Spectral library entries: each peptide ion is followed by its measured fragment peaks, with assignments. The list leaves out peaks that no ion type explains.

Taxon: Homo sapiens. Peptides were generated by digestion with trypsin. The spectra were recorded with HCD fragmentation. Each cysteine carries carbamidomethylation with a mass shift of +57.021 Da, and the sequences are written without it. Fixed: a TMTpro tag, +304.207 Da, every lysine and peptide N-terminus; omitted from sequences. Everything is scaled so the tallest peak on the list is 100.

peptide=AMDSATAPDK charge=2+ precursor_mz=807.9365
305.214,31.65 whole tag|348.260,15.08 a1|376.253,37.11 b1|451.321,67.90 y1
507.292,12.38 b2|622.319,48.84 b3|663.399,100.00 y3|709.353,18.08 b4
734.440,26.40 y4|752.393,7.90 a5|780.388,28.28 b5|799.433,8.34 precursor-NH3++
835.488,12.04 y5|863.430,9.19 b6-H2O|881.432,35.84 b6|924.481,8.73 a7
934.459,26.21 b7-H2O|952.475,34.81 b7|993.553,15.76 y7|1108.590,6.24 y8
Confidence in the match: 0.99

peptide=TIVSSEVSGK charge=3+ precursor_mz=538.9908
145.060,3.23 internal SG|159.113,5.40 internal VS-CO|187.108,6.54 internal VS|189.087,3.97 internal SE-CO
199.071,12.55 internal SE-H2O|217.082,12.10 internal SE|305.214,8.56 whole tag|406.263,24.83 b1
451.321,22.17 y1|491.352,6.25 a2|501.338,6.43 b2-H2O|508.342,59.86 y2
519.347,88.16 b2|577.365,3.66 y3-H2O|590.421,4.44 a3|595.374,100.00 y3
618.415,53.56 b3|687.437,16.57 b4-H2O|694.441,14.13 y4|705.447,28.47 b4
764.482,3.28 a5|774.468,35.70 b5-H2O|792.479,19.21 b5|893.528,10.44 a6
903.511,12.99 b6-H2O|921.521,41.64 b6
Confidence in the match: 0.99

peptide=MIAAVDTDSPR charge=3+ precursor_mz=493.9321
115.087,5.84 internal AA-CO|143.082,2.41 internal AA|143.118,13.70 internal AV-CO|158.092,3.59 y1-NH3
171.113,4.23 internal AV|175.119,17.52 y1|187.108,3.50 internal VD-CO|189.087,5.48 internal DT-CO
199.071,4.07 internal DT-H2O|215.103,4.94 internal VD|217.082,4.73 internal DT|255.145,28.03 y2-NH3
272.172,13.01 y2|305.216,10.36 whole tag|336.651,2.18 y6-H2O++|341.193,3.39 y3-H2O
342.177,5.42 y3-NH3|359.204,53.47 y3|408.262,12.08 a1|436.256,68.26 b1
456.220,2.26 y4-H2O|457.203,2.21 y4-NH3|474.230,17.87 y4|521.345,8.22 a2
549.340,72.02 b2|557.268,3.01 y5-H2O|575.277,42.75 y5|592.382,6.50 a3
620.377,100.00 b3|663.419,7.21 a4|672.294,20.52 y6-H2O|690.304,72.61 y6
691.414,58.50 b4|771.362,4.91 y7-H2O|789.372,16.10 y7|842.400,2.52 y8-H2O
860.409,8.06 y8|931.445,2.94 y9
Confidence in the match: 0.99